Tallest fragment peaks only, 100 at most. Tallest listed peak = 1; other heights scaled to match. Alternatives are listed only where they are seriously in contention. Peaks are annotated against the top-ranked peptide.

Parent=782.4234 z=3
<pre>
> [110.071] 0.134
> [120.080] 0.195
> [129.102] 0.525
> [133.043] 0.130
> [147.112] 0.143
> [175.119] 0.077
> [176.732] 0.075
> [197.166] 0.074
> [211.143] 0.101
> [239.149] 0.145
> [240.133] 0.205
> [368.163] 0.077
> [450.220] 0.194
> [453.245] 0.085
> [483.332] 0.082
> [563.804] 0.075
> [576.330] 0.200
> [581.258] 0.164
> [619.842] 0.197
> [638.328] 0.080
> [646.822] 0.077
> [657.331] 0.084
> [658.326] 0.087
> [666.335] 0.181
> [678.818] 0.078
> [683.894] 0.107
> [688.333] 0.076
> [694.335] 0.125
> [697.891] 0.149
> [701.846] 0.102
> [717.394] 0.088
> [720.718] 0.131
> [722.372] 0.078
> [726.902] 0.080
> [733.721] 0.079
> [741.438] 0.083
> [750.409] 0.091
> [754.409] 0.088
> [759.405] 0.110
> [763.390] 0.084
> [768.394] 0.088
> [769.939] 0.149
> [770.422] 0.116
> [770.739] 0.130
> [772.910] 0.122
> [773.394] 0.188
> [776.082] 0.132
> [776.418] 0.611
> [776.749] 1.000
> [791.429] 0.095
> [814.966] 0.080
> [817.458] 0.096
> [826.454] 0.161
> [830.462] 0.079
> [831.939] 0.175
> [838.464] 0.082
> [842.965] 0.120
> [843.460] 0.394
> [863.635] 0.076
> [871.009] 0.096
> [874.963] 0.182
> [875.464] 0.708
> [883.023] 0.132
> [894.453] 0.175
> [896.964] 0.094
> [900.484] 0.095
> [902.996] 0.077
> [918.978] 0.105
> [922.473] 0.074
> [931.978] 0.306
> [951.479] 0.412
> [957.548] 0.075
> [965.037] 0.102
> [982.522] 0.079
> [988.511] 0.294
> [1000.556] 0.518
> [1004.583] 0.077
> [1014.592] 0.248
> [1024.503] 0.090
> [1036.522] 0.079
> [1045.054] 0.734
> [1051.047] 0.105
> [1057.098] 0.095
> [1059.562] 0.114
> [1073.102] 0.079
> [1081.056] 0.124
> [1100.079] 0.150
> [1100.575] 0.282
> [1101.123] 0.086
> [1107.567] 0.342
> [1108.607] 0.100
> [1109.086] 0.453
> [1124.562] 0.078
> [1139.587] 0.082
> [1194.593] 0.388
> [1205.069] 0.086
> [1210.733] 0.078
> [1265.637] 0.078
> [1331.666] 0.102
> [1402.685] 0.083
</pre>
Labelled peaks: y1 = 147.112 | y4 = 450.220 | y5 = 581.258 | y6 = 694.335 | y8 = 894.453 | y9 = 951.479 | y11 = 1107.567 | y12 = 1194.593 | y13 = 1331.666 | y13 2+ = 666.335 | y14 = 1402.685 | y14 2+ = 701.846 | y16 2+ = 831.939 | y18 2+ = 931.978 | y19 2+ = 988.511 | y20 2+ = 1045.054 | y21 2+ = 1109.086 | b4 = 483.332 | b7 = 830.462 | b9 = 1014.592 | b10 2+ = 576.330 | b11 2+ = 619.842 | b13 2+ = 697.891 | b16 2+ = 826.454 | b21 2+ = 1100.079 | y1-H2O = 129.102 | y13-H2O 2+ = 657.331 | y20-NH3 2+ = 1036.522 | y21-NH3 2+ = 1100.575 | b2-H2O = 239.149 | b2-NH3 = 240.133 | b2-H2O 2+ = 120.080 | b14-H2O 2+ = 717.394 | b16-H2O 2+ = 817.458 | precursor-H2O 3+ = 776.418 | precursor-NH3 3+ = 776.749 | imm. H = 110.071
Call: KQLLAEFLAHSGVGSIIMSTDK
Conf.: near certain
Runners-up: n/a
Molecular formula: C104H173N27O32S | Monoisotopic mass: 2344.2461 Da | Error: +1.0 ppm | Residues the ladder does not order: A5-E6, G12-V13, S15-I16, S19-D21

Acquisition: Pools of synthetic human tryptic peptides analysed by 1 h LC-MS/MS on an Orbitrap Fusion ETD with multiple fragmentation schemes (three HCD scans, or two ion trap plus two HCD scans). Recorded for this sample: run type: standard. Tandem mass spectra were obtained by HCD. No biological sample was used; the peptides were synthesised.